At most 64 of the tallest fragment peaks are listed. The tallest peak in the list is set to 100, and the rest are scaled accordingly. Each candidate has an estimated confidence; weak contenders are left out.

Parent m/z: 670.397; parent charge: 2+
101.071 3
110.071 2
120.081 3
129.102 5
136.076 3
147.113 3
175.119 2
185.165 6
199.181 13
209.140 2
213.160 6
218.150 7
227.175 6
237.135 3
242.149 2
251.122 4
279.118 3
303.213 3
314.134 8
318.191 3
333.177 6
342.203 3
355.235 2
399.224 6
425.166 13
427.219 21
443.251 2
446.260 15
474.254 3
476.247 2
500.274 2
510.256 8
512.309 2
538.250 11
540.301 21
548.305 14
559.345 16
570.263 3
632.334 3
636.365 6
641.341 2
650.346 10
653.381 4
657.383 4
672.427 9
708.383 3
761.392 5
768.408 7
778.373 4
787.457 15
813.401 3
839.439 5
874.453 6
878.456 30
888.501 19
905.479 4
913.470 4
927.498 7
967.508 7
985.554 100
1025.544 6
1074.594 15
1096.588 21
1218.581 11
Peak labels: immonium Q (101.071); y1-H2O (129.102); y1 (147.113); a2 (199.181); y2 (218.150); b2 (227.175); IQ internal (242.149); PTD internal (314.134); y3 (333.177); DII internal (342.203); b3 (355.235); PTDI internal (427.219); TDII internal (443.251); y4 (446.260); PTDII internal (540.301); y10-H2O^2+ (548.305); y5 (559.345); b6-H2O (650.346); y6 (672.427); y7 (787.457); y8 (888.501); y9 (985.554); y10-NH3 (1096.588)
Rank 1: LIQPTDIIIDAK 99%
Modifications: none | Monoisotopic mass: 1338.7759 Da | Matched intensity: 59% | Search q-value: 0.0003 | Precursor neutral mass: 1338.779 Da | Stretches of unproven order: none

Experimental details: Sample organism: Polytomella sp. SAG 198.80. Sample conditions: strain: SAG 198.80; material: cells; medium: HBP medium with butyrate (1 gC/L); time: exponential growth phase. The peptides result from digestion with trypsin. What were the spectra measured on? Q Exactive HF.